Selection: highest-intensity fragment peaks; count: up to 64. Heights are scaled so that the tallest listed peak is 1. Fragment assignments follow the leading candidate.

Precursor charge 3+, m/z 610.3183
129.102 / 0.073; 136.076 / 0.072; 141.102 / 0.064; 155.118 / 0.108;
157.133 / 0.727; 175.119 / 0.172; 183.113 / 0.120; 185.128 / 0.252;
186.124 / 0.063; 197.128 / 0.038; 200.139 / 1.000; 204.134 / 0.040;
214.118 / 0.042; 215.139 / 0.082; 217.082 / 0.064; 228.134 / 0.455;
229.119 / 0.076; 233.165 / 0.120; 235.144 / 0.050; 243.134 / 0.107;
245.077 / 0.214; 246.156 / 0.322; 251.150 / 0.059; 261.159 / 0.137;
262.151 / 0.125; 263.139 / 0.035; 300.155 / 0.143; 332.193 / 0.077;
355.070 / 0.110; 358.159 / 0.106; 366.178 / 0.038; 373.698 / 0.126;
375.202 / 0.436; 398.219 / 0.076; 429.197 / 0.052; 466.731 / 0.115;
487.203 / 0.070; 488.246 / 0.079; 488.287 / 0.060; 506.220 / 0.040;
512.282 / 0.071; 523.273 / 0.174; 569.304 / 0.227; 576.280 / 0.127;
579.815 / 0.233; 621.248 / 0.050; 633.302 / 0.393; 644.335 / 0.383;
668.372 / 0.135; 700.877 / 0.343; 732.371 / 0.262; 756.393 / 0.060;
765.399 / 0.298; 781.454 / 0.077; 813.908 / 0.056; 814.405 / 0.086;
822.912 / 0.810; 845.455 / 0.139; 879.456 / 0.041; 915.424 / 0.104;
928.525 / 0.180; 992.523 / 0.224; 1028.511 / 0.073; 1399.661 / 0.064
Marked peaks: 175.119 (y1), 246.156 (y2), 375.202 (y3), 373.698 (y6++), 466.731 (y8++), 523.273 (y9++), 579.815 (y10++), 644.335 (y11++), 700.877 (y12++), 765.399 (y13++), 822.912 (y14++), 879.456 (y15++), 185.128 (b2), 300.155 (b3), 429.197 (b4), 915.424 (y8-NH3), 1028.511 (y9-NH3), 756.393 (y13-H2O++), 813.908 (y14-H2O++), 814.405 (y14-NH3++), 157.133 (a2), 215.139 (internal EL-CO), 217.082 (internal ES), 229.119 (internal LD), 243.134 (internal EL), 245.077 (internal DE), 358.159 (internal LDE), 487.203 (internal DELE)
Call: ALDELEILGESRQEAR
Match confidence: 99%
PTMs: none
Theoretical neutral mass: 1827.9327 Da
Mass error: +0.2 ppm
Intensity explained: 53%
Cleavages seen: 12 of 15
Species: Aliivibrio salmonicida
Probable co-eluting peptide: NIFLVGPM[Oxidation]GAGK/2 at m/z 610.33, with 204.134 (y2), 228.134 (b2), 332.193 (y4), 488.287 (b4), 576.280 (y6), 633.302 (y7), 732.371 (y8), 845.455 (y9), 992.523 (y10)

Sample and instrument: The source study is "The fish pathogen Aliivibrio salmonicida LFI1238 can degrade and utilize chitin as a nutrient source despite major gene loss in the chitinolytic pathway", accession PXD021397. The sample was obtained from Aliivibrio salmonicida LFI1238. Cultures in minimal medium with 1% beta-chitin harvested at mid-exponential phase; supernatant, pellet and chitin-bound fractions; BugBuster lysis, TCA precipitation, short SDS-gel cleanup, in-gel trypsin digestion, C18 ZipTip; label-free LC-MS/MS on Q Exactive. The sample: strain: LFI1238; medium: minimal medium with 1% beta-chitin as sole carbon source; time: mid-exponential phase. Proteins were digested with trypsin. Fragmentation by HCD; spectra measured on Q Exactive.